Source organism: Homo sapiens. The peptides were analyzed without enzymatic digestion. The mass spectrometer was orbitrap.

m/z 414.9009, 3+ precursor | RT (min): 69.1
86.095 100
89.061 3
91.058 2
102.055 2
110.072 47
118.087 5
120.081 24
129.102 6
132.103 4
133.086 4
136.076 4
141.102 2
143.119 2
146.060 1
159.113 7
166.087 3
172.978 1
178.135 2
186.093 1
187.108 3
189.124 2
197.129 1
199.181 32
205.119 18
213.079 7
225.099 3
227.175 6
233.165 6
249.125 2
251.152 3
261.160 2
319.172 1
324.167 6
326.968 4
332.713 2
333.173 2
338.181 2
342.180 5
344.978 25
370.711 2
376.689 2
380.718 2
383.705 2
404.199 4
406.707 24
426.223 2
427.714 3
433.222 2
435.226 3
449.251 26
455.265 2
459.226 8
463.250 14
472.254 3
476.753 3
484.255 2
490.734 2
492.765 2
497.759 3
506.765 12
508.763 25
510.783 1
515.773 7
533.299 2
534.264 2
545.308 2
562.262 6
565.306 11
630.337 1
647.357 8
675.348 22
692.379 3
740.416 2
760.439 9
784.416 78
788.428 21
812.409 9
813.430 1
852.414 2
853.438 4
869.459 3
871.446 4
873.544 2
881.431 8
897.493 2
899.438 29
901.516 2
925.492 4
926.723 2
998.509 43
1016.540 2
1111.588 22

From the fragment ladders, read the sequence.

Neutral precursor mass: 1241.681 Da, from m/z 414.9009 at charge 3+.

From a start of water plus a proton (19.018), the y ions read from the C-terminal end:
y1 118.087: +99.069 = V
y2 205.119: +87.032 = S
y3 342.180: +137.061 = H
y4 455.265: +113.085 = L/I
y6 740.416: +285.151 = a gap that may be E + R, or V + W (this step gives no order)
y7 869.459: +129.043 = E
Beyond the last y ion, up to the whole peptide (MH+): 373.23 = an open gap

b series, N-terminal end first, starting from the mass of a proton (1.007):
b2 227.175: +226.168 = a gap consistent with L/I + L/I
b(n) 788.428: +561.253 = an open gap
b(n) 901.516: +113.088 = L/I
From the last b ion to the whole peptide (MH+ - H2O): 323.16 = an open gap

Given the precursor mass, the b ion at 227.175 and the y ion at 869.459 break bonds that are 147.06 apart: F

Reading, N- to C-terminus: [226.168]FE[285.151]LHSV (unresolved stretches are given as masses). Read L as L or I.

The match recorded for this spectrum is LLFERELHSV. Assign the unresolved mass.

LL weighs 226.168, for the gap of 226.168.
RE weighs 285.144, for the gap of 285.151.
The peptide's calculated mass is 1241.677 Da.

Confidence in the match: 99%
Fragment annotation: 86.095 = imm L/I | 110.072 = imm H | 998.509 = y8-H2O | 199.181 = a2 | 508.763 = y8++ | 120.081 = imm F | 1111.588 = y9-H2O | 788.428 = b6 | 205.119 = y2 | 565.306 = y9++ | 760.439 = a6 | 324.167 = y3-H2O | 562.262 = int. FERE | 227.175 = b2 | 233.165 = int. LF-CO | 118.087 = y1 | 342.180 = y3 | 869.459 = y7 | 251.152 = int. LH | 225.099 = int. HS | 435.226 = y7++ | 187.108 = y2-H2O | 426.223 = y7-H2O++ | 901.516 = b7 | 455.265 = y4 | 261.160 = int. LF | 852.414 = y7-NH3 | 338.181 = int. LHS | 740.416 = y6 | 433.222 = int. FER | 370.711 = y6++ | 102.055 = imm E | 510.783 = b8-H2O++